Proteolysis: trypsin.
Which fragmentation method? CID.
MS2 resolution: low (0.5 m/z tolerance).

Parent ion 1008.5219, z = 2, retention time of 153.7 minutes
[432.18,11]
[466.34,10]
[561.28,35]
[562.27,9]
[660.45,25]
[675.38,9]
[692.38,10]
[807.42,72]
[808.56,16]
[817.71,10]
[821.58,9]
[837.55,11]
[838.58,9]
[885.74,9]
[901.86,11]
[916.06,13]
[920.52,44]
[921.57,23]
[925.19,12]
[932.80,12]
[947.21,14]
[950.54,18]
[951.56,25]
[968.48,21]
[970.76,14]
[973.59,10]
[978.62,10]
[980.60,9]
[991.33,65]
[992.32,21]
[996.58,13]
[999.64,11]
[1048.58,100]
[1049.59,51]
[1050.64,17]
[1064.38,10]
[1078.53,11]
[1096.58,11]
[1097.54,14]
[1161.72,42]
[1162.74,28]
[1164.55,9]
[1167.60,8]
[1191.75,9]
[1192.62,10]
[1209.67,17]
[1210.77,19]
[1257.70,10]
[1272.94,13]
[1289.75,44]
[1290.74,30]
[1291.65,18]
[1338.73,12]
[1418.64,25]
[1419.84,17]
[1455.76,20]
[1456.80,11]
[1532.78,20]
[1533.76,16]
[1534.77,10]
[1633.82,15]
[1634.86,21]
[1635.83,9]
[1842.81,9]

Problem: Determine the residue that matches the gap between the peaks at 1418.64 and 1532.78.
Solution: The residue mass of asparagine (N) is 114.04, which matches the gap of 114.14.

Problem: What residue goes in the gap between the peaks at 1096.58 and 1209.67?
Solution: The peaks are 113.09 apart, matching leucine or isoleucine (L/I) with residue mass 113.08.

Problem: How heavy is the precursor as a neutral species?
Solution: 2015.029 Da. Working: subtract the proton mass 1.00728 from the m/z, then multiply by 2.

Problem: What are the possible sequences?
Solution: PATITNEQLGALFVEEQR, 99%

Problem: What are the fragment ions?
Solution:
m/z 432.18: y3
m/z 561.28: y4
m/z 660.45: y5
m/z 807.42: y6
m/z 920.52: y7
m/z 1048.58: y9
m/z 1161.72: y10
m/z 1289.75: y11
m/z 1418.64: y12
m/z 1532.78: y13
m/z 1633.82: y14
m/z 817.71: y14(2+)
m/z 968.48: b9
m/z 1096.58: b11
m/z 1209.67: b12
m/z 1455.76: b14
m/z 973.59: y8-18
m/z 466.34: b5-18
m/z 950.54: b9-18
m/z 1078.53: b11-18
m/z 1191.75: b12-18
m/z 1192.62: b12-17
m/z 1338.73: b13-18
m/z 999.64: p-18(2+)
m/z 562.27: y4 M+1
m/z 808.56: y6 M+1
m/z 921.57: y7 M+1
m/z 1049.59: y9 M+1
m/z 1162.74: y10 M+1
m/z 1290.74: y11 M+1
m/z 1456.80: b14 M+1
m/z 1533.76: y13 M+1